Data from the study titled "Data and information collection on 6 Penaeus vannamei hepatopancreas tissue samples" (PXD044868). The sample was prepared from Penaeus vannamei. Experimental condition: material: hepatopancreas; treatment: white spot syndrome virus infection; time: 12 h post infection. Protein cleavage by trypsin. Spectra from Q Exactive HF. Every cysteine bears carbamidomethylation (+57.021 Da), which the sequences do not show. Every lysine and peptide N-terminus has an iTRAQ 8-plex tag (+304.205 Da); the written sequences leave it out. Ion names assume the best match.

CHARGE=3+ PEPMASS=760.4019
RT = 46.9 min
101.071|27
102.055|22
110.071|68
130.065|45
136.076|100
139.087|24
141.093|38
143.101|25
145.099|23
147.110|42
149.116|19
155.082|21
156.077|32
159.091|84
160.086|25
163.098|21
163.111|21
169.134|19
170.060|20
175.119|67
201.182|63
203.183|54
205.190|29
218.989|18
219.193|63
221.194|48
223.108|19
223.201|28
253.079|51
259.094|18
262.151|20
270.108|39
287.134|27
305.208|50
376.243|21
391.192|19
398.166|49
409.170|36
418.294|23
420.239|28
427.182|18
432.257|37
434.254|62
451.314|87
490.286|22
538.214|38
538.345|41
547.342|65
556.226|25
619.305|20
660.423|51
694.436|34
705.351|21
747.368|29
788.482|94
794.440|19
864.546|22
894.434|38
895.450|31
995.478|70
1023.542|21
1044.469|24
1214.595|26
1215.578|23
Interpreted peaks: 175.119 y(1) +R, 262.151 y(2) +S, 391.192 y(3) +E, 619.305 y(5) +LD, 747.368 y(6) +Q, 894.434 y(7) +F, 995.478 y(8) +T, 434.254 b(1) +E, 547.342 b(2) +L, 660.423 b(3) +L, 788.482 b(4) +Q, 270.108 internal PGD, 398.166 internal QPGD, 101.071 immonium Q, 102.055 immonium E
Plausible peptides:
1. ELLQPGDQVTFQLDESR (firm, 99%)
Elemental formula: C92[13C]7H159N26[15N]O34; Monoisotopic mass: 2278.1748 Da; Error: +4.0 ppm; Share of listed intensity explained: 28%; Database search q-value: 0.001; Precursor neutral mass: 2278.184 Da